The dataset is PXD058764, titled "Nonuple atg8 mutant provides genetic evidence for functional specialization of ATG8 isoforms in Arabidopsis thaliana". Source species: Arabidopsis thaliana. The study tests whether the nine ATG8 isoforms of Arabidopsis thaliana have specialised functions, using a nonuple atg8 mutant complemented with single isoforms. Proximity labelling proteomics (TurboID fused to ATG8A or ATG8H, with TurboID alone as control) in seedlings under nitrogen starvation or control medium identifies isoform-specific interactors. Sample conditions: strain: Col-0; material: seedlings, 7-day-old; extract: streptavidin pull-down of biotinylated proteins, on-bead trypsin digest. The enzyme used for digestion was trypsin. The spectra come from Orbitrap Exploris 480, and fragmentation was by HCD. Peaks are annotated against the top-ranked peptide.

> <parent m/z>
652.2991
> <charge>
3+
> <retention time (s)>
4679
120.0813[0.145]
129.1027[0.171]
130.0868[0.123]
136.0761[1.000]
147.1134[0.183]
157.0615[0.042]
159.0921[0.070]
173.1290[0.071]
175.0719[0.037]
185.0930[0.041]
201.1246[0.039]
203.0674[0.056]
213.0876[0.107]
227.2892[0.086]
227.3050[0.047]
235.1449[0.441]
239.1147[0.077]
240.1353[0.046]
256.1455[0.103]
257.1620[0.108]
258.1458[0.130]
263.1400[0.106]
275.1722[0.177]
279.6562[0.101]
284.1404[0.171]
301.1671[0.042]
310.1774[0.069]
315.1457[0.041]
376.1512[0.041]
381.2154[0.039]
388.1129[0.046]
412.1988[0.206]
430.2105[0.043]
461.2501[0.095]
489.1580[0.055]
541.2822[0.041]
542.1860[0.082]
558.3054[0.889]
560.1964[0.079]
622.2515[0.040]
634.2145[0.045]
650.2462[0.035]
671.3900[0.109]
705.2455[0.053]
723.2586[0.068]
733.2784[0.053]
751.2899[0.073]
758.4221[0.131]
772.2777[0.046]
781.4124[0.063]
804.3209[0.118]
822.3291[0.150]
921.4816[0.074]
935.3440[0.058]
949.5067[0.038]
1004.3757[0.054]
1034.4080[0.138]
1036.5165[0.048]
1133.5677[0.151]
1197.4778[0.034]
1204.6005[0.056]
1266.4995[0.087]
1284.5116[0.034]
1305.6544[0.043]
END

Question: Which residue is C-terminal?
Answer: K (lysine).

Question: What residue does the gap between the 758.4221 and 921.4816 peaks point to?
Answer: Taking the difference yields 163.0595, in agreement with tyrosine (Y), residue mass 163.0633.

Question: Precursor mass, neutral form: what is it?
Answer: 1953.875 Da, which is the difference m/z − 1.00728 multiplied by 3.

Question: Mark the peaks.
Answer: 147.1134 = y1 | 275.1722 = y2 | 461.2501 = y3 | 558.3054 = y4 | 279.6562 = y4^2 | 671.3900 = y5 | 758.4221 = y6 | 921.4816 = y7 | 1036.5165 = y8 | 1133.5677 = y9 | 1204.6005 = y10 | 1305.6544 = y11 | 263.1400 = b2 | 650.2462 = b5 | 751.2899 = b6 | 376.1512 = b6^2 | 822.3291 = b7 | 1034.4080 = b9 | 1197.4778 = b10 | 1284.5116 = b11 | 129.1027 = y1-18 | 130.0868 = y1-17 | 257.1620 = y2-18 | 258.1458 = y2-17 | 541.2822 = y4-17 | 733.2784 = b6-18 | 804.3209 = b7-18 | 1266.4995 = b11-18 | 235.1449 = a2 | 622.2515 = a5 | 173.1290 = internal SL-28 | 185.0930 = internal PD-28 | 201.1246 = internal SL | 213.0876 = internal PD | 239.1147 = internal TH | 256.1455 = internal PW-28 | 284.1404 = internal PW | 315.1457 = internal WQ | 388.1129 = internal C(mmts)TH | 412.1988 = internal PWQ | 489.1580 = internal C(mmts)THT | 136.0761 = imm. Y | 159.0921 = imm. W

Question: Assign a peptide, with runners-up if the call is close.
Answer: VYC(mmts)THTAPDYSLPWQK
ID confidence: very high, 99%